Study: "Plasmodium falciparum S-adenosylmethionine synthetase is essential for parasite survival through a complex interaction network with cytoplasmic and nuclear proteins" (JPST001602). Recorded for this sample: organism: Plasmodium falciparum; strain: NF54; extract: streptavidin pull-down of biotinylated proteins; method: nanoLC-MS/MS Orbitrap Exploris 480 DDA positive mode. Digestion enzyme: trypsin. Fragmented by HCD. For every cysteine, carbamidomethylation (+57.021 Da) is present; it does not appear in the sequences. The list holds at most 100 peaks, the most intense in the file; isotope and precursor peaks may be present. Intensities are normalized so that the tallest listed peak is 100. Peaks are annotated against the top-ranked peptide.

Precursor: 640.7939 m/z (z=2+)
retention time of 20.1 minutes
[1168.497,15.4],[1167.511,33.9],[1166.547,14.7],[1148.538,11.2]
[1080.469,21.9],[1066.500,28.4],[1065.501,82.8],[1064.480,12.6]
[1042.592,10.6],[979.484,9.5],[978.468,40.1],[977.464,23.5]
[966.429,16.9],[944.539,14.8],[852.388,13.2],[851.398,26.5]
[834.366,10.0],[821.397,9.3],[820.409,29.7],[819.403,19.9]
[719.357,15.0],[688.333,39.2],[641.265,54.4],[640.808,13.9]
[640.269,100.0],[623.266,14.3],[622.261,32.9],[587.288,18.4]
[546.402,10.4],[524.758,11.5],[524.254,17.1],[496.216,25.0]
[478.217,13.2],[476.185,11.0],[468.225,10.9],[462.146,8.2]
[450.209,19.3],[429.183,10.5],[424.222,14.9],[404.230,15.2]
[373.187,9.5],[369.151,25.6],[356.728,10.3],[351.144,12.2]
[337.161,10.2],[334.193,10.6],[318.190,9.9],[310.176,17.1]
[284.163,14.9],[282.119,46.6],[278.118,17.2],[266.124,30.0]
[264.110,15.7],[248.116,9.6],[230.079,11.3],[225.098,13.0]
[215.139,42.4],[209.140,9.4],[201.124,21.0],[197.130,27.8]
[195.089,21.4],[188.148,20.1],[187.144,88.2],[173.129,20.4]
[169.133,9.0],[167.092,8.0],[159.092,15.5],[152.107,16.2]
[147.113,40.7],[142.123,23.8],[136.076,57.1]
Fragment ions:
y1+: 147.113
y2+: 310.176
y3+: 424.222
y4+: 587.288
y5+: 688.333
y6+: 851.398
y7+: 966.429
y8+: 1080.469
y9+: 1167.511
b2+: 201.124
y6-NH3+: 834.366
a2+: 173.129
imm. Y: 136.076
Assignment: LSNDYTYNYK [0.99]
Elemental formula: C58H81N13O20
Calculated monoisotopic mass: 1279.5721 Da
Mass error: +0.9 ppm
Matched intensity: 21%
Cleavages seen: 9 of 9
Precursor neutral mass: 1279.573 Da
Order not shown by the fragments: none